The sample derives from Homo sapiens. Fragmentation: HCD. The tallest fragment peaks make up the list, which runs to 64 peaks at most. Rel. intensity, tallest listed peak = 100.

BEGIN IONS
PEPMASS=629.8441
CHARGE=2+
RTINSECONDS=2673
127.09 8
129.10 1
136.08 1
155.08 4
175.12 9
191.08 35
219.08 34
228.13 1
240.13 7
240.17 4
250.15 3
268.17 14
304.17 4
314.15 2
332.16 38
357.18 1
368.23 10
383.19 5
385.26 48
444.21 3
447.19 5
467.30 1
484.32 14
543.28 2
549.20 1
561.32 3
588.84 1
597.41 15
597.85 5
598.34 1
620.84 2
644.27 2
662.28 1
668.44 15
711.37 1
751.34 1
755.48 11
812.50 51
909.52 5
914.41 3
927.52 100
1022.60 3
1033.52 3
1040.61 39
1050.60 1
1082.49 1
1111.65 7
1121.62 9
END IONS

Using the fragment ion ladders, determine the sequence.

The neutral mass is 1257.674 Da for the 2+ precursor at m/z 629.8441.

y ladder, starting at 19.018 for water plus a proton, read from the C-terminus:
y1 175.12: +156.10 = R
y3 385.26: +210.14 = a gap consistent with L/I + P
y4 484.32: +99.06 = V
y5 597.41: +113.09 = L/I
y6 668.44: +71.03 = A
y7 755.48: +87.04 = S
y8 812.50: +57.02 = G
y9 927.52: +115.02 = D
y10 1040.61: +113.09 = L/I
y11 1111.65: +71.04 = A
Step from the final y ion to the whole peptide (MH+): 147.03 = M(+15.99)

b ions: N-terminus first, starting mass one proton (1.007):
b2 219.08: +218.07 = a gap consistent with A + M(+15.99), or M + S
b3 332.16: +113.08 = L/I
b4 447.19: +115.03 = D
b ion 662.28: +215.09 = a gap consistent with N + T, or Q + S

What the steps support is M[Oxidation]ALDGSALV<210.14>R; they leave the rest open. Leu and Ile weigh the same, so both are written L.

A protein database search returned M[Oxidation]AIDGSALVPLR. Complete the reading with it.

The gap of 210.14 is PL, calculated 210.137.
Whole peptide: calculated 1257.675 Da, measured 1257.674.

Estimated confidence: confident, 99%
Identified fragments: 927.52 -> y9 | 812.50 -> y8 | 385.26 -> y3 | 1040.61 -> y10 | 332.16 -> b3 | 191.08 -> a2 | 219.08 -> b2 | 668.44 -> y6 | 597.41 -> y5 | 484.32 -> y4 | 268.17 -> b3-CH4SO | 755.48 -> y7 | 368.23 -> y3-NH3 | 175.12 -> y1 | 1111.65 -> y11 | 909.52 -> y9-H2O | 383.19 -> b4-CH4SO | 447.19 -> b4 | 155.08 -> b2-CH4SO | 304.17 -> a3 | 1022.60 -> y10-H2O | 644.27 -> b7-H2O | 314.15 -> b3-H2O | 620.84 -> precursor-H2O^2+ | 662.28 -> b7 | 711.37 -> b8-CH4SO | 467.30 -> y4-NH3 | 357.18 -> internal AIDG